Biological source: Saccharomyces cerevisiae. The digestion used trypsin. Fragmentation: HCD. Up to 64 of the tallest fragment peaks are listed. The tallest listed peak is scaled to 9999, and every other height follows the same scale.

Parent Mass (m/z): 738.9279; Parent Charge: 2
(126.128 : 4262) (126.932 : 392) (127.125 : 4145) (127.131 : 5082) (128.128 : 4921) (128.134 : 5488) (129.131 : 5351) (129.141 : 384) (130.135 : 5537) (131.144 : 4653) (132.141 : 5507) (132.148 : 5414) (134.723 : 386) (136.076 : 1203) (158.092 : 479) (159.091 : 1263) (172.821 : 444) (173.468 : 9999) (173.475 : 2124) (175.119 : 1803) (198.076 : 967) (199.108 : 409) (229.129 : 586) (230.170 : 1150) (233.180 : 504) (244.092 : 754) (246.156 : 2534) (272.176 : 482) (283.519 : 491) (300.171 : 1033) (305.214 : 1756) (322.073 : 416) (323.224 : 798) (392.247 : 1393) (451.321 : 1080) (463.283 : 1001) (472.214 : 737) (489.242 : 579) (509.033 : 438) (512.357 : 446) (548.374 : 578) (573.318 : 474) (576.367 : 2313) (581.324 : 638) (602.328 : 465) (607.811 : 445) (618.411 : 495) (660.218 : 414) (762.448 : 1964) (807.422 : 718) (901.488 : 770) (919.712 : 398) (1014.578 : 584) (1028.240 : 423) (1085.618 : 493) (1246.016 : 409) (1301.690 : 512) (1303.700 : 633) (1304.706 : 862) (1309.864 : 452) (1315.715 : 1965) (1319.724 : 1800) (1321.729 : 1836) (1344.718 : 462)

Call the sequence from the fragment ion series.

Precursor at m/z 738.9279 and 2+, hence neutral mass 1475.841 Da.

Stepping through the y ions from the C-terminus, beginning from water plus a proton (19.018):
y1 175.119: +156.101 = R
y2 246.156: +71.037 = A
y4 489.242: +243.086 = possibly D + Q, or E + N, or G + W (order not shown)
y5 602.328: +113.086 = L/I
y7 901.488: +299.160 = possibly L/I + W (order not shown)
y8 1014.578: +113.090 = L/I
y9 1085.618: +71.040 = A
Spacing between the final y ion and MH+: 391.23 = S with the terminal +304.21

The b-ion series, read from the N-terminus, with a start of 1.007 (one proton):
b1 392.247: +391.240 = S with the terminal +304.21
b2 463.283: +71.036 = A
b3 576.367: +113.084 = L/I
b4 762.448: +186.081 = W

Given the precursor mass, the b ion at 762.448 and the y ion at 602.328 break bonds that are 113.08 apart: L/I

Partial sequence: (itraq8)-SALWLL{243.086}AR. Each L may be isoleucine.

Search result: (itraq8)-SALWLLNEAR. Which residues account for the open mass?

Gap 243.086 -> NE (243.086)
Whole peptide: calculated 1475.840 Da, measured 1475.841.

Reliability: 99%
Labelled peaks: 158.092 -> y1-NH3 | 159.091 -> Imm-W | 175.119 -> y1 | 229.129 -> y2-NH3 | 246.156 -> y2 | 305.214 -> cleaved tag | 392.247 -> b1 | 463.283 -> b2 | 472.214 -> y4-NH3 | 489.242 -> y4 | 548.374 -> a3 | 576.367 -> b3 | 602.328 -> y5 | 762.448 -> b4 | 901.488 -> y7 | 1014.578 -> y8 | 1085.618 -> y9